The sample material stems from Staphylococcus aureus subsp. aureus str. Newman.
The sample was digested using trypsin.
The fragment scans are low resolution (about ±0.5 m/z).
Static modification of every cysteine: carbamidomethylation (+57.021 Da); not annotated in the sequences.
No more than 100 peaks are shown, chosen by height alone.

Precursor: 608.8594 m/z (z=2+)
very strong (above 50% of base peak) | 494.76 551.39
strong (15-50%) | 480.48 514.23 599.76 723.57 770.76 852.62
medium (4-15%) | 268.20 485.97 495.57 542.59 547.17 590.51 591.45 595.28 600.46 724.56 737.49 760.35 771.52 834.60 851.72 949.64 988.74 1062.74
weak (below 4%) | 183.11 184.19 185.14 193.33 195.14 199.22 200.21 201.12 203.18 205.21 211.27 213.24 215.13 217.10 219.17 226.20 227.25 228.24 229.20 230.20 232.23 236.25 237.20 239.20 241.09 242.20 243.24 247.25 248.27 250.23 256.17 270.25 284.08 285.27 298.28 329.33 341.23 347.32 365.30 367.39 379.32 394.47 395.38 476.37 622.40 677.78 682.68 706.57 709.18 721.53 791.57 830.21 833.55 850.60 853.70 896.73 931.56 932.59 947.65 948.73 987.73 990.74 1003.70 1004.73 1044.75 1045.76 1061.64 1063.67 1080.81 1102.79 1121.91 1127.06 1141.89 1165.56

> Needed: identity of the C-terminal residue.
The residue is lysine (K).

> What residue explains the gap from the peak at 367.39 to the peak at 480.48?
The residue matching the gap of 113.09 is leucine or isoleucine (L/I), residue mass 113.08.

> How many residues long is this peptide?
10 amino acid residues.

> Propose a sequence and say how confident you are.
#1 DLK(+8)EQDLVIK(+8): 0.99

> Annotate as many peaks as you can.
y2-H2O 250.23 | y2 268.20 | y3 367.39 | b4-H2O 476.37 | y4 480.48 | y8-H2O²⁺ 485.97 | y8²⁺ 494.76 | y9²⁺ 551.39 | p-H2O²⁺ 599.76 | b5 622.40 | y6-NH3 706.57 | y6 723.57 | y6 isotope 724.56 | b6 737.49 | b7-NH3 833.55 | y7-H2O 834.60 | b7 850.60 | y7 852.62 | y7 isotope 853.70 | b8-H2O 931.56 | b8 949.64 | y8 988.74 | b9-H2O 1044.75 | b9 1062.74 | b9 isotope 1063.67

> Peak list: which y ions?
y2, y3, y4, y6, y7, y8 and y9.

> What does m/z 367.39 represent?
The peak at m/z 367.39 belongs to y3, i.e. the last 3 residues (VIK), charge 1+.

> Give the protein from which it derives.
Valine--tRNA ligase (valS, A6QHJ8), residues 324 to 333.

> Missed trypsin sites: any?
None were missed.